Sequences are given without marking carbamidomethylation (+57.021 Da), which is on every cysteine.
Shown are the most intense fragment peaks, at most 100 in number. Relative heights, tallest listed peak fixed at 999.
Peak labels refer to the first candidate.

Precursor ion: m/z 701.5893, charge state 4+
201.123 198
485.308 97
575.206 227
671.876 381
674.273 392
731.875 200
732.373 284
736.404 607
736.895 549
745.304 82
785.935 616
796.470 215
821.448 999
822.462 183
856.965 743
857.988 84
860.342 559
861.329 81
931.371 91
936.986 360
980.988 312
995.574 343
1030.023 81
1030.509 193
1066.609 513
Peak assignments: y7 796.47 | y9 +AQ 995.57 | y10 +A 1066.61 | y12++ +YL 671.88 | y13++ +E 736.40 | y14++ +V 785.94 | y15++ +A 821.45 | y16++ +A 856.97 | y17++ +C 936.99 | y19++ +DA 1030.02 | b5 575.21 | b6 +V 674.27 | b7 +A 745.30 | b8 +D 860.34 | b9 +A 931.37
Rank 1: WGESDVADACAAVEYLAAQGLVDKHK - near certain, 99%
PTMs: only the fixed ones
Molecular formula: C122H187N33O41S
Calculated mass: 2802.3283 Da
Precursor error: -0.1 ppm
Explained intensity: 74%
Cleavages seen: 13 of 25
Protein: Prolyl oligopeptidase family protein (PP_0375, Q88QV9)
Protein positions: 437-462
Organism: Pseudomonas putida
Residues the ladder does not order: W1-D5, Y15-L16, A18-Q19, G20-K26

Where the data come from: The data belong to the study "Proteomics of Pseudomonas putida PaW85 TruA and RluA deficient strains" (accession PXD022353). The biological material was derived from Pseudomonas putida KT2440. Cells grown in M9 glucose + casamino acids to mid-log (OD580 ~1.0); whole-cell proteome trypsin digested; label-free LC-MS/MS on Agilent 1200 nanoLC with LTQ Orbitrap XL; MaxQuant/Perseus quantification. Experimental condition: strain: PaW85 (KT2440 isogenic); material: whole cells; genotype: wild type; medium: M9 glucose + casamino acids; time: mid-log phase. Protease for the digest: trypsin. The instrument was LTQ Orbitrap XL.